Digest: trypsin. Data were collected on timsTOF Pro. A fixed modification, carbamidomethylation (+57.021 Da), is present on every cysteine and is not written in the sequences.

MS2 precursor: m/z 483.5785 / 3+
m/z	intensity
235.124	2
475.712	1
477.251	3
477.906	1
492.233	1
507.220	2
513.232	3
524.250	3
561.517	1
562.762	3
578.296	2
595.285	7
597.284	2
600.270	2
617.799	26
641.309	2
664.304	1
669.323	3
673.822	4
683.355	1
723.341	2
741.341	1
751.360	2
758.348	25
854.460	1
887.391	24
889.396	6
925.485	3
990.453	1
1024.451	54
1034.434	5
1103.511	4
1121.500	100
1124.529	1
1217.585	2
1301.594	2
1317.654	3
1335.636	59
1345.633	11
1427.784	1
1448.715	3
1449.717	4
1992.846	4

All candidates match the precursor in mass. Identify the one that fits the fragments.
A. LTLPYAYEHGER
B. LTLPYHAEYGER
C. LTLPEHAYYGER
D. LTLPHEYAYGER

Candidate D.

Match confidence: 99%
Labelled peaks: 477.906 p-NH3^3+, 507.220 y4-NH3, 524.250 y4, 595.285 y5, 617.799 y10^2+, 758.348 y6, 887.391 y7, 925.485 b8, 1024.451 y8, 1121.500 y9, 1335.636 y11, 1448.715 p, 1449.717 p 13C